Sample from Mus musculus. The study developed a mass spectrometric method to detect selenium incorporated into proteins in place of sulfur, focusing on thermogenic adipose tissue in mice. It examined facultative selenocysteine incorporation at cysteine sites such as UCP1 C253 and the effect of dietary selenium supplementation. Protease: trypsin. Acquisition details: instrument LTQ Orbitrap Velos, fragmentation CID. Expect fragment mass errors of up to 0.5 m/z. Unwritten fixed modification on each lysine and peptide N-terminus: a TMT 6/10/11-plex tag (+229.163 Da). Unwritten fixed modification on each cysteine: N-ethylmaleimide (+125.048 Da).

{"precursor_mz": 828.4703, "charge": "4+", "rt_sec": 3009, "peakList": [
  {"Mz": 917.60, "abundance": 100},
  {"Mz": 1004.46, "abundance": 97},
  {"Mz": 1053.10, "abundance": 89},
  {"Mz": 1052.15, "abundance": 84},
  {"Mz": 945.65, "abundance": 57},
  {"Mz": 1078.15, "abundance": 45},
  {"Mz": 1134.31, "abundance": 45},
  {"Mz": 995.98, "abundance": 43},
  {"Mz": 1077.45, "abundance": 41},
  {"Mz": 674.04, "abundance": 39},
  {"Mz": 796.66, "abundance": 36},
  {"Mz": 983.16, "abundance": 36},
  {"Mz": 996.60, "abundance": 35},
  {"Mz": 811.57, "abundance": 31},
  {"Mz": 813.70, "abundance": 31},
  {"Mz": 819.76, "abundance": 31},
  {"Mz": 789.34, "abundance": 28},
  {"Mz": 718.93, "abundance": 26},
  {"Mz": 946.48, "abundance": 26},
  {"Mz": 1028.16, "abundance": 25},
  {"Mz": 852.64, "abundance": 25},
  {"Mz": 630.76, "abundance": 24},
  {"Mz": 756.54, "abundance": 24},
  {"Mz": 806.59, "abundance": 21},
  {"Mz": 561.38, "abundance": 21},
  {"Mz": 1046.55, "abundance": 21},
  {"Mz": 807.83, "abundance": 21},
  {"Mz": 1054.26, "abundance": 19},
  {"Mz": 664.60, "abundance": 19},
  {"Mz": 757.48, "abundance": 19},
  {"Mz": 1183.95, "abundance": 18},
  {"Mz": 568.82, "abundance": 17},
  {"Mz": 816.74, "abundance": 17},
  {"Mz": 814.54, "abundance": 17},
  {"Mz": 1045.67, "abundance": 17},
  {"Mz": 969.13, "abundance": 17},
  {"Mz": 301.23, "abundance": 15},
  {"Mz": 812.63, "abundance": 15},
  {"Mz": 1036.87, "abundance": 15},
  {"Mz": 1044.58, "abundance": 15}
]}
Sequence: APSVETMVLYTGEKPSEKDQGK
Match probability: 90%
Runners-up: n/a
Mass error: +6.6 ppm
Intensity explained: 41%
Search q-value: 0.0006
Protein match: Large ribosomal subunit protein bL32m (Mrpl32, Q9DCI9)
Position in protein: 150-171
Organism: Mus musculus
Labelled peaks:
mz,ion
1004.46,y21+++
945.65,y11++ or b7
1134.31,y14++
995.98,y12++
1077.45,y13++
674.04,y8++
983.16,b14++
718.93,y13+++
852.64,y9++
630.76,y11+++
756.54,y14+++
561.38,y3
664.60,y12+++
1183.95,y15++
301.23,b1
1044.58,b8